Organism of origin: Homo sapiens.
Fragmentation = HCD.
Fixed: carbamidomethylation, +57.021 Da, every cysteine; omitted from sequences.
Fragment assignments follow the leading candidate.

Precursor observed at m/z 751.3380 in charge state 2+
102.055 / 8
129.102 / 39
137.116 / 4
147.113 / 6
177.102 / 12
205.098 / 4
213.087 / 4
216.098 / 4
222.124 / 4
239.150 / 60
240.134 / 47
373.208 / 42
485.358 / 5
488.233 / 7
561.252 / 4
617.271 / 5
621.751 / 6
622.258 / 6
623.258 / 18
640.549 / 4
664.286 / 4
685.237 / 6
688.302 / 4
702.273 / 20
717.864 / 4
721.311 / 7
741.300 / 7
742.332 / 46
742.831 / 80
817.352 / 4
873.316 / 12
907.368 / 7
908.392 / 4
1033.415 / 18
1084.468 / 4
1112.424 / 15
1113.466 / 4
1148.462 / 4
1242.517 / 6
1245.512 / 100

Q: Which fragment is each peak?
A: 147.113 is y1; 373.208 is y3; 488.233 is y4; 617.271 is y5; 688.302 is y6; 817.352 is y7; 1033.415 is y9; 1148.462 is y10; 1245.512 is y11; 623.258 is y11²⁺; 129.102 is y1-H2O; 239.150 is b2-H2O; 240.134 is b2-NH3; 1112.424 is b10-NH3; 742.332 is precursor-H2O²⁺; 742.831 is precursor-NH3²⁺; 213.087 is internal-PD; 102.055 is immonium E

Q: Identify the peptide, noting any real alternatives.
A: QKPDTDEAEDPEK
Estimated confidence: 99%
Other possibilities: -